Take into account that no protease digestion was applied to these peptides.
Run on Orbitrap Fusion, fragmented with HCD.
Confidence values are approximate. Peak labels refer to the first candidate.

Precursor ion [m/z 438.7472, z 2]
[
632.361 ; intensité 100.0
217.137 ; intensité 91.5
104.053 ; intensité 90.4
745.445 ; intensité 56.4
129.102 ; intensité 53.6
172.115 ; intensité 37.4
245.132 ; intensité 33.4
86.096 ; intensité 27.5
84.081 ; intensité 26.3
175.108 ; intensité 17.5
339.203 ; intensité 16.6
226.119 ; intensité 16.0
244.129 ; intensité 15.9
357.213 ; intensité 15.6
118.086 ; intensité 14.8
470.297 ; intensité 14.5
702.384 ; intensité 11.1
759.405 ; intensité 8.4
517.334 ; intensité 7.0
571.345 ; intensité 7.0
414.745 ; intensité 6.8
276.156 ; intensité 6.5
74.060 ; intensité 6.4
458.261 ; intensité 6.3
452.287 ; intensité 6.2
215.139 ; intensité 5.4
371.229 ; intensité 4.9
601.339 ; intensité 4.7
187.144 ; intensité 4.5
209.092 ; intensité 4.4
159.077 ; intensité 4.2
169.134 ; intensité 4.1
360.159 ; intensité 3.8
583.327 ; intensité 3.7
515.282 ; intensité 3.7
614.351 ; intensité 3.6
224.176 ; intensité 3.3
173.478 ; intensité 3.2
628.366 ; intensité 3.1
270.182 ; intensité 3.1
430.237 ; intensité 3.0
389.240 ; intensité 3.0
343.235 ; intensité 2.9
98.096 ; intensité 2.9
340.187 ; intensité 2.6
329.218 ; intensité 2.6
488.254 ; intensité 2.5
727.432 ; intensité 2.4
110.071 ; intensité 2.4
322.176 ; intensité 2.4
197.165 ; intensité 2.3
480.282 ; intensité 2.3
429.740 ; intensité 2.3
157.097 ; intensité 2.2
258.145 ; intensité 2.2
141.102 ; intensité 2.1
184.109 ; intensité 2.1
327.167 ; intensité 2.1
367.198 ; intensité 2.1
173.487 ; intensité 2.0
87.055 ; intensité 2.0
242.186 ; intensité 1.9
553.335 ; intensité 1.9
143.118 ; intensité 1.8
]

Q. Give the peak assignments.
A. y1 +V at 118.086; y2 +G at 175.108; y3 +T at 276.156; y4 +L at 389.240; y5 +K at 517.334; y6 +D at 632.361; y7 +L at 745.445; b2 +ML at 245.132; b3 +D at 360.159; b4 +K at 488.254; b5 +L at 601.339; b6 +T at 702.384; b7 +G at 759.405; y2-H2O at 157.097; y3-H2O at 258.145; y4-H2O at 371.229; y6-H2O at 614.351; y7-H2O at 727.432; b5-H2O at 583.327; a2 at 217.137; precursor-H2O 2+ at 429.740; precursor-NH3 2+ at 430.237; internal TG at 159.077; internal LT-CO at 187.144; internal LT at 215.139; internal KL at 242.186; internal DK at 244.129; internal KLT at 343.235; internal LDK at 357.213; internal DKLT at 458.261; internal LDKL at 470.297; T immonium at 74.060; K-NH3 immonium at 84.081; L/I immonium at 86.096; M immonium at 104.053

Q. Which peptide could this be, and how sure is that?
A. MLDKLTGV
Est. probability: 99%
Other contenders: none found

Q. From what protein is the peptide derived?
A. Small ribosomal subunit protein eS4, X isoform (RPS4X, P62701), residues 19 to 26 (other genes whose proteins hold it: 2).

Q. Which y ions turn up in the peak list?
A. y1, y2, y3, y4, y5, y6 and y7.

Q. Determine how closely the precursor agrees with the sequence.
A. We calculate m/z 438.7466, so the error is +1.4 ppm.